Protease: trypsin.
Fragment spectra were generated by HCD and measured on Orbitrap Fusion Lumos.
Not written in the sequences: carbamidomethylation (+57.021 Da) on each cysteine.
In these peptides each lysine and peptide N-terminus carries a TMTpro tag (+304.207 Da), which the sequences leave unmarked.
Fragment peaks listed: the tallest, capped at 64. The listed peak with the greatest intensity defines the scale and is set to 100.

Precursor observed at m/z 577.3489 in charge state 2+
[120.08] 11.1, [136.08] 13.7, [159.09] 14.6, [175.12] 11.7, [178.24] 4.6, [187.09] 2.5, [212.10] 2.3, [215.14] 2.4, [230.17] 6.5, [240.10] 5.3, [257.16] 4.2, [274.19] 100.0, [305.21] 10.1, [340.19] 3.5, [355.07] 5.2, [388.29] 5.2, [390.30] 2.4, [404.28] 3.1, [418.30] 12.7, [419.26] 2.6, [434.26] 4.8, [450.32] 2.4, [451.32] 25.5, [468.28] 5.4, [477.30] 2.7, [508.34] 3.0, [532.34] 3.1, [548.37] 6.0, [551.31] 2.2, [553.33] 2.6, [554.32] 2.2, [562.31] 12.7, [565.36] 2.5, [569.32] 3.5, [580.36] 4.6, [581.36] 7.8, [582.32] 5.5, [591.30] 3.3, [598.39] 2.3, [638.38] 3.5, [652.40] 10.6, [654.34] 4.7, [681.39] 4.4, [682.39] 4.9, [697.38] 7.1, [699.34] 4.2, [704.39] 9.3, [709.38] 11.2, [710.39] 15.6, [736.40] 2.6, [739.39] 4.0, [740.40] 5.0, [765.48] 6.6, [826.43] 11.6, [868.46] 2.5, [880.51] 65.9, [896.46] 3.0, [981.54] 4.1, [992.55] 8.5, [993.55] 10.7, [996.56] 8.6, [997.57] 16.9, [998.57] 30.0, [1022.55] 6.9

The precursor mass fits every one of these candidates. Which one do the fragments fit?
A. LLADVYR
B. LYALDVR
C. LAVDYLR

Option B, LYALDVR.

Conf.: 95%
Peak assignments: 136.08: immonium Y | 175.12: y1 | 257.16: y2-17 | 274.19: y2 | 305.21: whole tag | 390.30: a1 | 418.30: b1 | 581.36: b2 | 652.40: b3 | 736.40: y6 | 765.48: b4 | 880.51: b5